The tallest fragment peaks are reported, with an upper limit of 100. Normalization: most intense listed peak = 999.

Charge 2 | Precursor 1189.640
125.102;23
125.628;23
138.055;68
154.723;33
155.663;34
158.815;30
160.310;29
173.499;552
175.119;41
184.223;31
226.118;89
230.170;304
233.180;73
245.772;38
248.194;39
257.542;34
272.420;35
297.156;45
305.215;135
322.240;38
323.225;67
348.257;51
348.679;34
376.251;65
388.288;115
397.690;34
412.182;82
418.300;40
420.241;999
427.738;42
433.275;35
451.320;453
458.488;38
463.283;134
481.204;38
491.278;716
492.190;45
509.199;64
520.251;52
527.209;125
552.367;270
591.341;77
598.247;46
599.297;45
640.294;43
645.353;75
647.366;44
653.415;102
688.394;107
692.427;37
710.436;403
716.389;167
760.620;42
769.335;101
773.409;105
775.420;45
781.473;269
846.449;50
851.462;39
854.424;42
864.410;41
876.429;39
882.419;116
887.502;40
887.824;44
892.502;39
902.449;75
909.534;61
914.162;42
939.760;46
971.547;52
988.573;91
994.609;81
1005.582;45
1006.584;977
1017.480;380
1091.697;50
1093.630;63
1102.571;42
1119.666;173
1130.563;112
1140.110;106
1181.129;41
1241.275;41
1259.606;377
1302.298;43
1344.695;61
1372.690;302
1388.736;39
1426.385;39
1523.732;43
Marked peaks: 226.118 internal-PQ; 297.156 internal-PQA; 305.215 cleaved tag; 412.182 internal-PGAGE; 420.241 b1; 451.320 y1; 463.283 a2; 491.278 b2; 527.209 internal-PGAGED; 552.367 y2; 645.353 b4; 653.415 y3; 688.394 a5; 692.427 y4-H2O; 710.436 y4; 716.389 b5; 773.409 b6; 781.473 y5; 892.502 y6-NH3; 902.449 b7; 909.534 y6; 988.573 y7-H2O; 1006.584 y7; 1017.480 b8; 1102.571 a9; 1119.666 y8; 1130.563 b9; 1181.129 precursor-NH3 2+; 1259.606 b10; 1344.695 a11; 1372.690 b11
Putative peptide: (tmtpro)-DAPGAGEDIELPQAGTTK(tmtpro) [99%]
PTMs: a TMTpro tag on the N-terminus and a TMTpro tag on K18
Calculated mass: 2377.2622 Da
Cleavages seen: 16 of 17
Protein match: Glutamate-rich 5 (Erich5, F1M6T7)
Protein positions: 173-190
Species: Rattus norvegicus
Observed mass: 2377.265 Da
Order taken from the database: P3-G4

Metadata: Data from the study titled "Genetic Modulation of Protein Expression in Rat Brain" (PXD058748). The sample analysed here came from Rattus norvegicus. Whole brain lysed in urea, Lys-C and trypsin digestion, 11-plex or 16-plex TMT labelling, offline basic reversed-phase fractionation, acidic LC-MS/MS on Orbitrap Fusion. Cleavage enzyme: trypsin. Precursors were fragmented using HCD; instrument: Orbitrap Fusion.